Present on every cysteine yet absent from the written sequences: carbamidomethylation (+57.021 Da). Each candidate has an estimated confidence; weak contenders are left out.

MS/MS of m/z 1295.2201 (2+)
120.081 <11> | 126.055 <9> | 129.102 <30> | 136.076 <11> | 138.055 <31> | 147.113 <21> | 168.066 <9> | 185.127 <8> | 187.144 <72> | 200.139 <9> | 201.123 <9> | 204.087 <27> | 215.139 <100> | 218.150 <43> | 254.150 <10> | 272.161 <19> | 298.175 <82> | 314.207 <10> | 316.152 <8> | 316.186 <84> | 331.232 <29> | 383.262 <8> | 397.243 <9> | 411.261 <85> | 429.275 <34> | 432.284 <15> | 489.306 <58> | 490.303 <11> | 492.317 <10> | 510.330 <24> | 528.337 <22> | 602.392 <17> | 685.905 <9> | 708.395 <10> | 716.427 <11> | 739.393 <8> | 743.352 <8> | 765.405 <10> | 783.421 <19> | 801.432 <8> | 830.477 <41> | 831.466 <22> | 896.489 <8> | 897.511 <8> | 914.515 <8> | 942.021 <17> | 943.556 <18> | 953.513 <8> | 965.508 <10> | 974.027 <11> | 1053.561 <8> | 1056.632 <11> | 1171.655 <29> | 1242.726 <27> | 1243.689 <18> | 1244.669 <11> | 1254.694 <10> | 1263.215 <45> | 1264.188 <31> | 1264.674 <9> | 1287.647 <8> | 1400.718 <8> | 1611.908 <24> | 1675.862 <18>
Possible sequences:
  TLTIVDTGIGM(+15.99)TKADLINNLGTIAK: about even, 50%
  TLTLVDTGIGM(+15.99)TKADLINNLGTIAK: about even, 50%
These differ only by I and L, which have the same mass.
Matched peaks (first sequence): b2 215.139, b4-H2O 411.261, b3 316.186, b3-H2O 298.175, a2 187.144, y5 489.306, parent-CH4SO^2 1263.215, y2 218.150, y8 830.477, b4 429.275, y1-H2O 129.102, y11 1171.655, y3 331.232, y12 1242.726, y16-CH4SO 1611.908, b5-H2O 510.330, b5 528.337, y1 147.113, int. TGI 272.161, b8-H2O 783.421, y9 943.556, y6 602.392, y4 432.284, y7 716.427, y19^2 974.027, y24^2 1244.669, y10 1056.632, y3-NH3 314.207, int. TGI-H2O 254.150, y19-NH3^2 965.508, y2-H2O 200.139, y2-NH3 201.123, y13^2 685.905, b9 914.515, int. IA 185.127, int. VDT 316.152, b14-H2O 1400.718, b8 801.432, b10-H2O 953.513

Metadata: The sample derives from Homo sapiens. Recorded for this sample: material: breast tumour tissue (FFPE) spiked with super-SILAC mix. Ions fragmented via HCD.